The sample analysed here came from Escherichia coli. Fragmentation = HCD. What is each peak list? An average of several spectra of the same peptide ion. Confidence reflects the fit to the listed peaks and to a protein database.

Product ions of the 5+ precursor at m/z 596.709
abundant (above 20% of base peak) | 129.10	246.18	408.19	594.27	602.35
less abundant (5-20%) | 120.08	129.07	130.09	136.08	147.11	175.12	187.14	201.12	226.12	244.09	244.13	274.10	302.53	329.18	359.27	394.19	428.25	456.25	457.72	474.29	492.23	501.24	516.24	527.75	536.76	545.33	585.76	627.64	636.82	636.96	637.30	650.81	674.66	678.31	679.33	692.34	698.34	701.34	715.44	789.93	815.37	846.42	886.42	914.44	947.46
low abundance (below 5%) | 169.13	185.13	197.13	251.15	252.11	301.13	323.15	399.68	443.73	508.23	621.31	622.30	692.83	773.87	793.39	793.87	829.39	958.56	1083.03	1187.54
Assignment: KDGVDYHVSADLTGQANHLAATIGADIVK
Estimated confidence: 99%
Cleavages seen: 22 of 28
Organism: Escherichia coli
Stretches of unproven order: K1-D2, G3-Y6, G14-Q15, A21-T22
Annotated peaks:
129.07,int. GA
129.10,y1-H2O
130.09,y1-NH3
136.08,immonium Y
147.11,y1
185.13,int. LA
226.12,b2-H2O
244.09,int. GAD
244.13,b2
246.18,y2
251.15,int. HL
252.11,int. NH
274.10,int. SAD
301.13,int. YH
323.15,int. ANH
359.27,y3
399.68,b7-NH3 2+
408.19,b7 2+
457.72,b8 2+
474.29,y4
492.23,b9-H2O 2+
501.24,b9 2+
527.75,b10-H2O 2+
536.76,b10 2+
545.33,y5
585.76,b11-NH3 2+
594.27,b11 2+
602.35,y6
636.96,b18 3+
637.30,b18 3+ M+1
650.81,b12 2+
674.66,b19 3+
678.31,b6
679.33,b6 M+1
698.34,b20 3+
701.34,b13 2+
715.44,y7
789.93,y16 2+
793.39,b23 3+
793.87,b15 2+
815.37,b7
829.39,b16 2+
886.42,b17 2+
914.44,b8
958.56,y10
1187.54,b11